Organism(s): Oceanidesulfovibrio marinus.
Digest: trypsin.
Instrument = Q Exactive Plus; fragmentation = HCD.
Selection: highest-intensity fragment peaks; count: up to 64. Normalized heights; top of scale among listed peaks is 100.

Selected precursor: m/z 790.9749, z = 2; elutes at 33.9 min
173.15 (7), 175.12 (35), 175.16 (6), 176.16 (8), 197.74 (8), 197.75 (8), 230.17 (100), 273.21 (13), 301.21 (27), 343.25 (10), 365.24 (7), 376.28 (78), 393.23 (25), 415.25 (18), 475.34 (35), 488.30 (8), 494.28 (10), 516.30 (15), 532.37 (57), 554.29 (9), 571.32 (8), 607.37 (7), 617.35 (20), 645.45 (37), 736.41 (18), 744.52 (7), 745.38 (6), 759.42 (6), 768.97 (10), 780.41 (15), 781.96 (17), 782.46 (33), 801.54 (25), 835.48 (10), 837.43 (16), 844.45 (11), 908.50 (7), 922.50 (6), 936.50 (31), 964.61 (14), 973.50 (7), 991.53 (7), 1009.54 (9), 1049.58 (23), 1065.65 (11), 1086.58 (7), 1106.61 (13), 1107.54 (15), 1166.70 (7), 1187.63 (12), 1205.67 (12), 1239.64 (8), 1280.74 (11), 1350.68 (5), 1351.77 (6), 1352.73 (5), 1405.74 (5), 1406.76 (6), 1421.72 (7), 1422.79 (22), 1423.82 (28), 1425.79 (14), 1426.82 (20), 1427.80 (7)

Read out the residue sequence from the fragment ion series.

For the precursor at m/z 790.9749 in charge state 2+, the neutral mass is 1579.935 Da.

y ladder, starting at 19.018 for water plus a proton, read from the C-terminus:
y1 376.28: +357.26 = K(+229.16)
y2 475.34: +99.06 = V
y3 532.37: +57.03 = G
y4 645.45: +113.08 = L/I
y5 744.52: +99.07 = V
y6 801.54: +57.02 = G
y7 964.61: +163.07 = Y
y8 1065.65: +101.04 = T
y9 1166.70: +101.05 = T
y10 1280.74: +114.04 = N
From the end of the y ladder to the whole peptide (MH+): 300.20 = A with the terminal +229.16

The b-ion series, read from the N-terminus, with a start of 1.007 (one proton):
b1 301.21: +300.20 = A with the terminal +229.16
b2 415.25: +114.04 = N
b3 516.30: +101.05 = T
b4 617.35: +101.05 = T
b5 780.41: +163.06 = Y
b6 837.43: +57.02 = G
b7 936.50: +99.07 = V
b8 1049.58: +113.08 = L/I
b9 1106.61: +57.03 = G
b10 1205.67: +99.06 = V
From the last b ion to the whole peptide (MH+ - H2O): 357.26 = K(+229.16)

The peptide that matches is (+229.16)-ANTTYGVIGVK(+229.16), with a calculated mass of 1579.934 Da. The masses do not tell L from I, so that choice is not read from the ladders.

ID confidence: very strong
Identified fragments:
230.17	whole tag
273.21	a1
301.21	b1
376.28	y1
415.25	b2
475.34	y2
488.30	a3
516.30	b3
532.37	y3
617.35	b4
645.45	y4
744.52	y5
780.41	b5
781.96	parent-H2O++
782.46	parent-NH3++
801.54	y6
837.43	b6
908.50	a7
936.50	b7
964.61	y7
1049.58	b8
1065.65	y8
1106.61	b9
1166.70	y9
1205.67	b10
1280.74	y10
Another precursor seems to contribute: (+229.16)-YTLEVSSPGLER, 2+, precursor 790.43. Ions: y1 175.12, b2 494.28, y5 571.32, b3 607.37, b4 736.41, y7 745.38, b5 835.48, y8 844.45, b6 922.50, y9 973.50, b7 1009.54, y10 1086.58, y11 1187.63, b11 1405.74